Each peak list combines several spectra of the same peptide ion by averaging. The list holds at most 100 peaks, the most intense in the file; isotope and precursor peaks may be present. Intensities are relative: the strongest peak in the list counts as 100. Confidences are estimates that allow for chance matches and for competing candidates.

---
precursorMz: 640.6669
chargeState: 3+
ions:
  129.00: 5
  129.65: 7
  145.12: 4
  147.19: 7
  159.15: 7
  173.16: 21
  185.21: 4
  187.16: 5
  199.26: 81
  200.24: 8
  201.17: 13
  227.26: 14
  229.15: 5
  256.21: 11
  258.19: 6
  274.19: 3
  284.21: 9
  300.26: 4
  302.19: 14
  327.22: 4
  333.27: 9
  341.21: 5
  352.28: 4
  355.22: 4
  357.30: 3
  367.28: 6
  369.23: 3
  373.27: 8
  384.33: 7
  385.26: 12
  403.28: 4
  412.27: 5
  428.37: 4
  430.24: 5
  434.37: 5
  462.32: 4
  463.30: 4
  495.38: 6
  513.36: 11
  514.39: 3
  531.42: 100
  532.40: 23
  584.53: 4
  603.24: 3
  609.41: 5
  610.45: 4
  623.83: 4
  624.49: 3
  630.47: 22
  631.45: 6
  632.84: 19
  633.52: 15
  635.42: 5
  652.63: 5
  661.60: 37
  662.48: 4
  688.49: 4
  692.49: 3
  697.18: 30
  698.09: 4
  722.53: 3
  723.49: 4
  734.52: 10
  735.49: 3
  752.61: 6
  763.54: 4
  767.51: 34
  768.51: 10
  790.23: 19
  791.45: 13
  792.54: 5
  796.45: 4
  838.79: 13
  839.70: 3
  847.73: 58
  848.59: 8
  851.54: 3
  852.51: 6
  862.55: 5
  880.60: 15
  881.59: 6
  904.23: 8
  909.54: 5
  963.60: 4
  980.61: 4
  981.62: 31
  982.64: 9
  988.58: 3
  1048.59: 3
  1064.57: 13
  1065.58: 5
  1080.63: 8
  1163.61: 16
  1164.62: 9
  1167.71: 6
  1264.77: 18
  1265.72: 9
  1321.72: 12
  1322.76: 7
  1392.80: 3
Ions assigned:
y1	147.19
y3	333.27
y4	434.37
y5	531.42
y6	630.47
y7	767.51
y8	880.60
y9	981.62
y10	1167.71
y10 2+	584.53
y11	1264.77
y11 2+	632.84
y12	1321.72
y12 2+	661.60
y13	1392.80
y13 2+	697.18
y15 2+	790.23
y16 2+	847.73
y17 2+	904.23
b2	227.26
y2-H2O	258.19
y5-H2O	513.36
y8-H2O	862.55
y9-H2O	963.60
a2	199.26
imm W	159.15
y5 13C	532.40
y6 13C	631.45
y7 13C	768.51
y8 13C	881.59
y9 13C	982.64
y11 13C	1265.72
y12 13C	1322.76
Possible sequences:
- LLN(deam)GEAGPWTIHVPTGEK (99%)
PTMs: deamidation on N3

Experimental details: The biological material was derived from Zea mays. Acquired with HCD fragmentation. Fragments were measured at unit resolution, so match them within 0.5 m/z.